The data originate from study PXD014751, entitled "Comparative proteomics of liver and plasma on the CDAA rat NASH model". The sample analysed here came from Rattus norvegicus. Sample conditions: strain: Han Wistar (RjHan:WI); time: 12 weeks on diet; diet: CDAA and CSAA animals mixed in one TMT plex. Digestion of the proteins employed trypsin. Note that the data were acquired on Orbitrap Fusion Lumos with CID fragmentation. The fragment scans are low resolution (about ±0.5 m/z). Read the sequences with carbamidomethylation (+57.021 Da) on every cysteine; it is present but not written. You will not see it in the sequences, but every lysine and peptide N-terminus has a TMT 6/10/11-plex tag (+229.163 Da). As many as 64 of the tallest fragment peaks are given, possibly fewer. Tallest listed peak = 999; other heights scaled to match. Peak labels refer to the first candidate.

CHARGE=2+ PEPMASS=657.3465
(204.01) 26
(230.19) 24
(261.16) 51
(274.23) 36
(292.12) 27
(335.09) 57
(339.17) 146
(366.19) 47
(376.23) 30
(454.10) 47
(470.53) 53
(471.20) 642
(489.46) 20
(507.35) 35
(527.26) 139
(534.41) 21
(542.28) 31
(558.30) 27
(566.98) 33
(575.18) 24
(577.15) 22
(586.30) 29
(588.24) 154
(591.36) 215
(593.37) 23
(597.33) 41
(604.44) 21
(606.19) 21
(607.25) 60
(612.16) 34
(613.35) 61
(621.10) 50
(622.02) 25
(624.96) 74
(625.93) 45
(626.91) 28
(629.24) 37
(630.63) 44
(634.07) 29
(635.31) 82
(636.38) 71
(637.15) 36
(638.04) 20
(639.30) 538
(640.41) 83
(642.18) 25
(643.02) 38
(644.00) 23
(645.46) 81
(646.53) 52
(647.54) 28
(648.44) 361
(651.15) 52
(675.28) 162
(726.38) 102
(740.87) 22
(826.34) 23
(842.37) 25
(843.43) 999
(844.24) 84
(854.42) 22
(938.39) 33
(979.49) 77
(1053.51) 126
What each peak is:
b6 843.43
y4 471.20
y6 639.30
precursor-H2O++ 648.44
b4 675.28
b3 588.24
b8 1053.51
y7 726.38
b6 M+1 844.24
y6 M+1 640.41
y2 261.16
y9-NH3 938.39
y5 542.28
b6-NH3 826.34
y8 854.42
Sequence: ETQSPAPLQN
Posterior probability: 99%
Alternative assignments: n/a
Modifications: only the fixed ones
Theoretical neutral mass: 1312.6826 Da
Precursor mass error: -3.1 ppm
Share of listed intensity explained: 60%
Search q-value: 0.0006
Taxon: Rattus norvegicus
Order not shown by the fragments: E1-T2, P7-L8, Q9-N10